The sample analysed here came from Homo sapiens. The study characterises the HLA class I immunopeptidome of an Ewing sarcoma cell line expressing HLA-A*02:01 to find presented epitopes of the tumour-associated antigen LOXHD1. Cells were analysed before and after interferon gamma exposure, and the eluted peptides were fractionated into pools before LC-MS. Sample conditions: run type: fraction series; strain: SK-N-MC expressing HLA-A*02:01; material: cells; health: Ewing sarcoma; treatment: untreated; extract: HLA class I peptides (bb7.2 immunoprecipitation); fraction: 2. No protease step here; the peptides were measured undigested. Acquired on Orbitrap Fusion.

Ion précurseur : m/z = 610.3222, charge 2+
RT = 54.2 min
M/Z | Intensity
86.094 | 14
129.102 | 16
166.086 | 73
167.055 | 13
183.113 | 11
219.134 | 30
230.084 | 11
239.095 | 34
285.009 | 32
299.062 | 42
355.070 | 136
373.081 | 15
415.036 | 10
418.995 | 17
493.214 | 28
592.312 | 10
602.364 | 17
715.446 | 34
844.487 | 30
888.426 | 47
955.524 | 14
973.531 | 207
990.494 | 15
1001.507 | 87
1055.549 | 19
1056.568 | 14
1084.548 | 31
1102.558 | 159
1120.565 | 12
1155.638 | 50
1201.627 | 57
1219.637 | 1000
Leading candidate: VM[Oxidation]EEIRNLTV
Certainty: 99%
Not ruled out: none
Modifications: oxidation on M2
Calculated mass: 1218.6278 Da
Error: +1.7 ppm
Explained intensity: 75%
Cleavages seen: 8 of 9
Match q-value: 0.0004
Protein match: Nuclear transcription factor Y subunit gamma (NFYC, Q13952)
Order not shown by the fragments: R6-N7
Matched peaks: 86.094 [immonium L/I]; 183.113 [b2-CH4SO]; 219.134 [y2]; 602.364 [y5]; 715.446 [y6]; 844.487 [y7]; 888.426 [b7]; 955.524 [y8-H2O]; 973.531 [y8]; 1001.507 [b8]; 1056.568 [y9-CH4SO]; 1084.548 [b9-H2O]; 1102.558 [b9]; 1120.565 [y9]; 1219.637 [parent]